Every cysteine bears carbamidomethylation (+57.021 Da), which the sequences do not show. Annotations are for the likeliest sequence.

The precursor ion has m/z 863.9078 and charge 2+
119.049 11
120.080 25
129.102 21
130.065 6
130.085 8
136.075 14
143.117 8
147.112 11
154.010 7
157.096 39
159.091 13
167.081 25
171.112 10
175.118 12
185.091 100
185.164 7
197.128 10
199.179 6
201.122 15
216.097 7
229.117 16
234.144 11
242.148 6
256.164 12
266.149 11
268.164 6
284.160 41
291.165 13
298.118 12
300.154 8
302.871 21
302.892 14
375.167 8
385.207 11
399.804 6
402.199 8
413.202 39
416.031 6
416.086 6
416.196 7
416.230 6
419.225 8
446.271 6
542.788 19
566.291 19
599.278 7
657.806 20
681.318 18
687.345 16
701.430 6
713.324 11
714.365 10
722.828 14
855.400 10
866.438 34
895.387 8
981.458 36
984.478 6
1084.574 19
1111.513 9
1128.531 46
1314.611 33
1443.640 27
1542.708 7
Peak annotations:
y1 +K: 147.112
y2 +S: 234.144
y3 +G: 291.165
y4 +Q: 419.225
y5 +F: 566.291
y6 +D: 681.318
y8 +GK: 866.438
y9 +D: 981.458
y10 +F: 1128.531
y11 +W: 1314.611
y11(2+): 657.806
y12 +E: 1443.640
y13 +V: 1542.708
b2 +[Acetyl]-AA: 185.091
b3 +V: 284.160
b4 +E: 413.202
b5 +W: 599.278
y1-H2O: 129.102
y1-NH3: 130.085
y4-NH3: 402.199
y10-NH3: 1111.513
y12-H2O(2+): 713.324
b2-H2O: 167.081
b3-H2O: 266.149
a2: 157.096
a3: 256.164
a4: 385.207
precursor-NH3(2+): 855.400
internal AV-CO: 143.117
internal AV: 171.112
internal VE-CO: 201.122
internal VE: 229.117
internal AVE: 300.154
F immonium: 120.080
W immonium: 159.091
Best match: [Acetyl]-AAVEWFDGKDFQGSK
Chance of being right: 90%
Modifications: acetylation on the N-terminus; Elemental formula: C79H111N19O25; Precursor mass error: +0.7 ppm; Taxon: Mus musculus

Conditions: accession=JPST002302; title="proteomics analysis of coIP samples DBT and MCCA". Source organism: Mus musculus. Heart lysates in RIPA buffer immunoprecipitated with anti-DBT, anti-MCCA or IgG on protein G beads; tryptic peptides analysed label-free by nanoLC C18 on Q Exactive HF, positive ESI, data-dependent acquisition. Experimental condition: genotype: wild type; treatment: anti-MCCA antibody pull-down. enzyme=trypsin. These are HCD spectra.